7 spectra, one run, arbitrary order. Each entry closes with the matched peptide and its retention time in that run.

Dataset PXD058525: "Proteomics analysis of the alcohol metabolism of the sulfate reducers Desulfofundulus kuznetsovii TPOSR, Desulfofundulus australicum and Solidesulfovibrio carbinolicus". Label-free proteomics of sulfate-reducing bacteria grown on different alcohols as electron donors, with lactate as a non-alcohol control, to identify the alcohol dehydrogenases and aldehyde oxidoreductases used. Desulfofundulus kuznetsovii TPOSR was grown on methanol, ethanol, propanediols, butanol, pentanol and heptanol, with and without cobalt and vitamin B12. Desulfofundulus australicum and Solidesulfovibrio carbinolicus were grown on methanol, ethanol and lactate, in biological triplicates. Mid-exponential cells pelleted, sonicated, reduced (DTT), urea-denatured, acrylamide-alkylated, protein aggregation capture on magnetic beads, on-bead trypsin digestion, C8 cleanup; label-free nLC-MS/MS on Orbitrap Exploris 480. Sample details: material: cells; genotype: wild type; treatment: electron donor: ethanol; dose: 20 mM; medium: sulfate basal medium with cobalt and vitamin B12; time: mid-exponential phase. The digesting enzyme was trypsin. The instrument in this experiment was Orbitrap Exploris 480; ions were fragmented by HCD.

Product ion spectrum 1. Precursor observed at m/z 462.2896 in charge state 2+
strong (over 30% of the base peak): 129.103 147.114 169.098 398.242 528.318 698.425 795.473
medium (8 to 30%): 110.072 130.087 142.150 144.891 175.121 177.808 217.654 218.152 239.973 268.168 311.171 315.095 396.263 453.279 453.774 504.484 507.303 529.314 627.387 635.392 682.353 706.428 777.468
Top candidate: KPAVPAAAAK
Confidence: confident
Assignments:
y1-H2O 129.103
y1-NH3 130.087
y1 147.114
internal-PA 169.098
y2 218.152
internal-PAV 268.168
internal-PAAA 311.171
b4 396.263
y9²⁺ 398.242
parent-NH3²⁺ 453.774
y6 528.318
y7 627.387
b7 635.392
y8 698.425
b8 706.428
b9 777.468
y9 795.473
Recorded at 6.1 min

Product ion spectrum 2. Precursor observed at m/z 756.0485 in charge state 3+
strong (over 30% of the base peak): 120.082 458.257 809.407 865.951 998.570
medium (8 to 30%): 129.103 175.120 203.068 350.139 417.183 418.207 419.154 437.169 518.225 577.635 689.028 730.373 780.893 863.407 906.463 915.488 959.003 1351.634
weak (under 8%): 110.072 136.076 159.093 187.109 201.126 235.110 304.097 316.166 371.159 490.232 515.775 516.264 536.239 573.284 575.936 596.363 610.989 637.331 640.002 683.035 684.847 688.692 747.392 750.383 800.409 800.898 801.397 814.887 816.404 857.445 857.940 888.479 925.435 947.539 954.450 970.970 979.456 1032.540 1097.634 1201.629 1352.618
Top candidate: SDFSVIGTWKDDIRIDQDR
Confidence: confident
Assignments:
immonium F 120.082
immonium W 159.093
y1 175.120
internal-SV 187.109
b2 203.068
internal-FS 235.110
b3 350.139
y3 418.207
b4-H2O 419.154
b4 437.169
y7²⁺ 458.257
y8²⁺ 515.775
b5-H2O 518.225
b5 536.239
y9²⁺ 573.284
y10²⁺ 637.331
y17³⁺ 688.692
y17³⁺ iso1 689.028
y11²⁺ 730.373
y12²⁺ 780.893
y13-H2O²⁺ 800.409
y13-NH3²⁺ 800.898
y13-NH3²⁺ iso1 801.397
y13²⁺ 809.407
y14-NH3²⁺ 857.445
y14-NH3²⁺ iso1 857.940
y14²⁺ 865.951
y15²⁺ 915.488
y16²⁺ 959.003
y17²⁺ 1032.540
b12 1351.634
Recorded at 32.1 min

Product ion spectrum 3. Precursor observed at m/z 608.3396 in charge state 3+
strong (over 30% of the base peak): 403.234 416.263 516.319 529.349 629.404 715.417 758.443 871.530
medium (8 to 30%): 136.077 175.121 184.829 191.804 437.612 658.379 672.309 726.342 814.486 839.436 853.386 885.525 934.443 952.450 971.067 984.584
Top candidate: ATGNPGDILVAVGELGLAR
Confidence: fairly confident
Assignments:
y1 175.121
y4 416.263
y5 529.349
y6 658.379
y7 715.417
b8 726.342
y8 814.486
b9 839.436
y9 885.525
y10 984.584
Probable co-eluting peptide: EGM[Oxidation]KLDYVIEILLDR [z=3] - y3 403.234, y4 516.319, y5 629.404, y6 758.443, b7 853.386, y7 871.530, b8 952.450
Recorded at 45.0 min

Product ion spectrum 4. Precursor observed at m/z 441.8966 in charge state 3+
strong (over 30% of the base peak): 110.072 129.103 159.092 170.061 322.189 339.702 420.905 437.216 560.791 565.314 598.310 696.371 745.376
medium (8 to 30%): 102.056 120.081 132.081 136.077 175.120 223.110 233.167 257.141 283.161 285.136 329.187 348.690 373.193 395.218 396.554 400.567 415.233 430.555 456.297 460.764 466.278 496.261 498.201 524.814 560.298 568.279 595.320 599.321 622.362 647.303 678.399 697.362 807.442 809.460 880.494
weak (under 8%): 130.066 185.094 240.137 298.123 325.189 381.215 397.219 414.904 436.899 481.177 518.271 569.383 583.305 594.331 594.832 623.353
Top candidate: WQEAITEYRK
Confidence: confident
Assignments:
immonium E 102.056
y1-H2O 129.103
immonium Y 136.077
immonium W 159.092
b2-NH3 298.123
y5²⁺ 348.690
y3 466.278
y8-H2O²⁺ 496.261
b4-NH3 498.201
y9-H2O²⁺ 560.298
y9-NH3²⁺ 560.791
y4 595.320
y5 696.371
y6 809.460
y7 880.494
Probable co-eluting peptide: M[Oxidation]EKIELKDFR [z=3] - y1 175.120, y2 322.189, y3 437.216, b4 518.271, y4 565.314, y5 678.399, y6 807.442
Recorded at 16.9 min

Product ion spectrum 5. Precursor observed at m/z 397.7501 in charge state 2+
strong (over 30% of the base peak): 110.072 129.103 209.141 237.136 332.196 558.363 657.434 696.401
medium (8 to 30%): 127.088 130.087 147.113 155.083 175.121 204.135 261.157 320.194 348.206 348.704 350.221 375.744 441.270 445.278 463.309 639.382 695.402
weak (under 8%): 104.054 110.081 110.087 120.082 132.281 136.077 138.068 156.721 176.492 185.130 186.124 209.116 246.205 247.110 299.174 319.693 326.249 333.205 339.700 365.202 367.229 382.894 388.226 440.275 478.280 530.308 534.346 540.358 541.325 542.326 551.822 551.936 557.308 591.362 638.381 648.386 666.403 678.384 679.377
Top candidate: HVLLAGGK
Confidence: confident
Assignments:
immonium H 110.072
y1-H2O 129.103
y1-NH3 130.087
y1 147.113
internal-LA 185.130
y2-H2O 186.124
y2 204.135
a2 209.141
b2 237.136
y3 261.157
internal-LAGG 299.174
y4 332.196
b3 350.221
y5 445.278
b4 463.309
b5 534.346
y6 558.363
b6 591.362
b7 648.386
y7 657.434
Recorded at 7.8 min

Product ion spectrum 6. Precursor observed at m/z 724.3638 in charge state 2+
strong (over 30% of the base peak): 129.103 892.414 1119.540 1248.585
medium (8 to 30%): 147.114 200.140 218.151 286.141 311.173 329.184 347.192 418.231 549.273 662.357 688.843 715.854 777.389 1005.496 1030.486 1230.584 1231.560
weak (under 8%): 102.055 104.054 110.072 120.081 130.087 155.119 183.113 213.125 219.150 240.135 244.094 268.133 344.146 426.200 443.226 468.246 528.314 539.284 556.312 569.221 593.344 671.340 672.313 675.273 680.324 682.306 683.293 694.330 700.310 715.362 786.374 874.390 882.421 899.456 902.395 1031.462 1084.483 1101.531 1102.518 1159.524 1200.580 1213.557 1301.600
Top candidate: AKENLDDLMAEAK
Confidence: confident
Assignments:
immonium E 102.055
immonium M 104.054
y1-H2O 129.103
y1-NH3 130.087
y1 147.114
b2-NH3 183.113
b2 200.140
y2 218.151
internal-EN 244.094
b3-H2O 311.173
b3 329.184
internal-LDD 344.146
y3 347.192
y4 418.231
b4-NH3 426.200
b4 443.226
a5 528.314
b5-NH3 539.284
y5 549.273
b5 556.312
y6 662.357
b6 671.340
y12-NH3²⁺ 680.324
y12²⁺ 688.843
parent-H2O²⁺ 715.362
parent-NH3²⁺ 715.854
y7 777.389
b7 786.374
b8-NH3 882.421
y8 892.414
b8 899.456
y9 1005.496
b9 1030.486
b10 1101.531
y10-NH3 1102.518
y10 1119.540
b11-NH3 1213.557
b11 1230.584
y11-NH3 1231.560
y11 1248.585
b12 1301.600
Recorded at 23.2 min

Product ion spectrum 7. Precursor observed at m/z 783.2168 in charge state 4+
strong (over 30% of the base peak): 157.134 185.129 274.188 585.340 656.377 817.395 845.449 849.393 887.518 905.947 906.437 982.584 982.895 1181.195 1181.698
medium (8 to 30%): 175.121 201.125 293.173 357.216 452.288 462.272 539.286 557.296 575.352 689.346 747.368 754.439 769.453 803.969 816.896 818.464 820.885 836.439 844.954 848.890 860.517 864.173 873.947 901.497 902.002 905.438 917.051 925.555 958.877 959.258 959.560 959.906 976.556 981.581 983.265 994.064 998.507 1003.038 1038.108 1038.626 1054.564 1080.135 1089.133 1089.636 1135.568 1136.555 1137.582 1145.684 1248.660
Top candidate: ALATLAEVTGKLELIVAREPTLALAPVDVR
Confidence: confident
Assignments:
a2 157.134
y1 175.121
b2 185.129
internal-VT 201.125
y2 274.188
y5²⁺ 293.173
b4 357.216
b5-H2O 452.288
y5 585.340
y6 656.377
y14²⁺ 754.439
b8 769.453
y15²⁺ 803.969
y16²⁺ 860.517
y25³⁺ 887.518
y17²⁺ 917.051
b18²⁺ 925.555
y18²⁺ 981.581
y28³⁺ 982.584
y19²⁺ 1038.108
b20²⁺ 1038.626
b21-H2O²⁺ 1080.135
b21²⁺ 1089.133
b21²⁺ iso1 1089.636
b22²⁺ 1145.684
b23²⁺ 1181.195
b23²⁺ iso1 1181.698
Recorded at 48.0 min